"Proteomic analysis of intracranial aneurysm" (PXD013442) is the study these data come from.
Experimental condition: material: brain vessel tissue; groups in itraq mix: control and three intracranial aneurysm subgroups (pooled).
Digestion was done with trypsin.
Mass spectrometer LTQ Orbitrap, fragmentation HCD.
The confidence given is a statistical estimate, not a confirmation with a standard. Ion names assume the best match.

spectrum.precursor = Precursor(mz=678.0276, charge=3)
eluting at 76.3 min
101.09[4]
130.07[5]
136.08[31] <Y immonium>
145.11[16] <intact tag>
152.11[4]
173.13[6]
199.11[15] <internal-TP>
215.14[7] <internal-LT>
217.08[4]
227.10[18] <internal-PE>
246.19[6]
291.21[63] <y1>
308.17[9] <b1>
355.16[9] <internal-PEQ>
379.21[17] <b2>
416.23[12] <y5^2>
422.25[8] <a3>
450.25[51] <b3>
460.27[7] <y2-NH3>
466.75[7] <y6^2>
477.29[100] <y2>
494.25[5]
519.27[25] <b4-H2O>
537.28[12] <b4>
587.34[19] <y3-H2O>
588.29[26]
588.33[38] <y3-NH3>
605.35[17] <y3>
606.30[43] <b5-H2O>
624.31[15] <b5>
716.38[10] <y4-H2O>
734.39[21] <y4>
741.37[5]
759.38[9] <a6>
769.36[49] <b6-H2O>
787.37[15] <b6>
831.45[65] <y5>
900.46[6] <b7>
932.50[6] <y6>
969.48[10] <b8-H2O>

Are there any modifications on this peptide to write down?
Modified: yes (an iTRAQ 4-plex tag on the N-terminus and an iTRAQ 4-plex tag on K15).

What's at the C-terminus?
Lysine, K.

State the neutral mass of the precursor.
Evaluating 3 × (m/z − 1.00728) gives 2031.061 Da.

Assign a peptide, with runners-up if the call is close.
1. [iTRAQ4plex]-YAASSYLSLTPEQWK[iTRAQ4plex] (confidence 99%)